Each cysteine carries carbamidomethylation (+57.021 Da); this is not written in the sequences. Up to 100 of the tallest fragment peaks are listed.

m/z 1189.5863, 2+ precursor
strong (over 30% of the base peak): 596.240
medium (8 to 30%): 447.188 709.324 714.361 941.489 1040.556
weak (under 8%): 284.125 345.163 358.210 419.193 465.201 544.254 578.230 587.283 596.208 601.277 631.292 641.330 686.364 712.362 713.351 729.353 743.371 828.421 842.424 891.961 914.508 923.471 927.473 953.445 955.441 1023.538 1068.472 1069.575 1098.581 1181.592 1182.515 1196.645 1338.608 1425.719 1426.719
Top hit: CALAQGVQIVGVNDPFIPADYM
Confidence in the match: 0.90
Calculated mass: 2377.1446 Da
Precursor error: +5.6 ppm
Share of listed intensity explained: 77%
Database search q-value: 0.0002
Protein match: Glyceraldehyde-3-phosphate dehydrogenase (EDS130_LOCUS20354, A0A814G483)
Ions assigned: {"284.125": "int. PAD", "345.163": "b3", "358.210": "int. PFI", "447.188": "int. PADY", "544.254": "b5", "578.230": "y5-18", "596.240": "y5", "601.277": "b6", "641.330": "int. PFIPAD", "709.324": "y6", "923.471": "b9-18", "941.489": "b9", "953.445": "y8", "1023.538": "b10-17", "1040.556": "b10", "1068.472": "y9", "1182.515": "y10", "1196.645": "b12", "1338.608": "y12", "1425.719": "b14", "1426.719": "b14 iso1"}

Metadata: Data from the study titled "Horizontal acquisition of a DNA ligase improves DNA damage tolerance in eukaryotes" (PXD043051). Source organism: Adineta vaga. The sample: material: whole animal soluble protein extract. Proteins were digested with trypsin. Mass spectrometer used: timsTOF Pro.